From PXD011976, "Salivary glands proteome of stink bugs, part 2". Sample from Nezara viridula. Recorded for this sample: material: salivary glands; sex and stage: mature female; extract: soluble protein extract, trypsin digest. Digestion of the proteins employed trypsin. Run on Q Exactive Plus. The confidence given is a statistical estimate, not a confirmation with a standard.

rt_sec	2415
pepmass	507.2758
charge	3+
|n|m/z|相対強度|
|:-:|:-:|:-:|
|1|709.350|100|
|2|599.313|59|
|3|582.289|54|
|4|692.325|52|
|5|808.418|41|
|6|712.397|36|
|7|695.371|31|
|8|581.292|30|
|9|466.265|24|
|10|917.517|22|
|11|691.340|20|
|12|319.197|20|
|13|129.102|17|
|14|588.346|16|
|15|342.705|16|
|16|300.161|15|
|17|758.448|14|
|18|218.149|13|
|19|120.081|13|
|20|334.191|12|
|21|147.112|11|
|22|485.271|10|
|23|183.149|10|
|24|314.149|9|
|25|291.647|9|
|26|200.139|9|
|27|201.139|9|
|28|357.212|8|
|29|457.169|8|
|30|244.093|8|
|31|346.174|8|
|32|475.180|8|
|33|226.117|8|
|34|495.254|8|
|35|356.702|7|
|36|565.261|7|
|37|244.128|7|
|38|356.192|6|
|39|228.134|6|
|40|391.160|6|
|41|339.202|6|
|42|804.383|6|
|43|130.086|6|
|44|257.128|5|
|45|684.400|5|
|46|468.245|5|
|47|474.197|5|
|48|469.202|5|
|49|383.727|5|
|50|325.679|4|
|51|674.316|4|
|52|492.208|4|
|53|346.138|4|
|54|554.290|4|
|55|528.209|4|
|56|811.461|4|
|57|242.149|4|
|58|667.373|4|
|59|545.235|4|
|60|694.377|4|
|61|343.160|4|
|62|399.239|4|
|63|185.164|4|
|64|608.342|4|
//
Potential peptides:
* DKIQNLVQDFTAK - near certain, 99%
Mods: none | Precursor error: +0.9 ppm | Matched intensity: 76% | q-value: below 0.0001 | Source protein: Neuropeptide (NEZAVI_LOCUS15768, A0A9P0MZJ6) | Taxon: Nezara viridula | Order not shown by the fragments: D1-K2
Ions assigned: 147.112: y1+; 218.149: y2+; 319.197: y3+; 466.265: y4+; 581.292: y5+; 709.350: y6+; 808.418: y7+; 244.128: b2+; 357.212: b3+; 485.271: b4+; 599.313: b5+; 300.161: b5++; 712.397: b6+; 356.702: b6++; 811.461: b7+; 129.102: y1-H2O+; 130.086: y1-NH3+; 200.139: y2-H2O+; 691.340: y6-H2O+; 692.325: y6-NH3+; 346.174: y6-H2O++; 226.117: b2-H2O+; 339.202: b3-H2O+; 468.245: b4-NH3+; 582.289: b5-NH3+; 291.647: b5-NH3++; 695.371: b6-NH3+; 684.400: a6+; 228.134: internal NL; 242.149: internal IQ; 244.093: internal QD; 343.160: internal VQD; 356.192: internal IQN; 391.160: internal QDF; 492.208: internal QDFT; 120.081: Imm-F